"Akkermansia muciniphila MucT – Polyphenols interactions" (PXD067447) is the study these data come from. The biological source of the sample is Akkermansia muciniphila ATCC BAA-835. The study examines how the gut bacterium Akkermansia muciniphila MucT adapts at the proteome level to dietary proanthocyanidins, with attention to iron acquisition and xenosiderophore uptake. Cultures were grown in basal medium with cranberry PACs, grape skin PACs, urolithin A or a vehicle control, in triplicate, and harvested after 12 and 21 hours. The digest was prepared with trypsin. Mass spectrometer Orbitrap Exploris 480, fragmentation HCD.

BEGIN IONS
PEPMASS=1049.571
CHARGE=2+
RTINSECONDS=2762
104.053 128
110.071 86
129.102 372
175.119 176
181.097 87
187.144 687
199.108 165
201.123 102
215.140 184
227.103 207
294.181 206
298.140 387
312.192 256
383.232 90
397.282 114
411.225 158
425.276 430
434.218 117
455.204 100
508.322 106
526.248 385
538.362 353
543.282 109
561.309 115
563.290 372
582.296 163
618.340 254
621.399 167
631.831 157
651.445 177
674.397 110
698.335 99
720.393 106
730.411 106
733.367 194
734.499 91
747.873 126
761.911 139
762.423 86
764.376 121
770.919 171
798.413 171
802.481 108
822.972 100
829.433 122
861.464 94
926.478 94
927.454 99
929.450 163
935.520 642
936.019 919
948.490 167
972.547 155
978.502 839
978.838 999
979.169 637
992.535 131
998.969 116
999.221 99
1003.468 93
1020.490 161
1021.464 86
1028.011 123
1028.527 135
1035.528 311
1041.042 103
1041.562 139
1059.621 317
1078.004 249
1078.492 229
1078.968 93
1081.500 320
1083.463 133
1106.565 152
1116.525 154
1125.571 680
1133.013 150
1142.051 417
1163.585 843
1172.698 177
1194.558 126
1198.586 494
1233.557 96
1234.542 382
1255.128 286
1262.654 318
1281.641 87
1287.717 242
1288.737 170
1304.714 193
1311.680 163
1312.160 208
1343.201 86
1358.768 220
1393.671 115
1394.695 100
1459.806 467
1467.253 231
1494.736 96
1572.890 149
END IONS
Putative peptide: DLPEAITADISGLKLGESLR
Confidence in the match: 0.99
Alternative assignments: none
Monoisotopic mass: 2097.1317 Da
Matched intensity: 19%
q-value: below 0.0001
From protein: Large ribosomal subunit protein bL25 (rplY, B2UL21)
Position in protein: 138-157
Organism: Akkermansia muciniphila
Observed mass: 2097.127 Da
Matched peaks:
y18++ iso1	936.02
y18++	935.52
y14+	1459.81
b5+	526.25
y10+	1059.62
y12+	1287.72
y13+	1358.77
y11+	1172.70
y1+	175.12
y15+	1572.89
y5+	561.31
y5-H2O+	543.28
y7+	802.48
y14++	730.41
parent-NH3++	1041.04
a2+	201.12
Looks chimeric with: TIPTLLIIKDGEIMDTMVGASSKDAIMQR (3+, m/z 1049.89): b2+ 215.14, b3+ 312.19, y3+ 434.22, y5+ 618.34, y6+ 733.37, y7+ 861.46, y8+ 948.49, y9+ 1035.53, y10+ 1106.57, y11+ 1163.59, y12+ 1262.65, y14+ 1494.74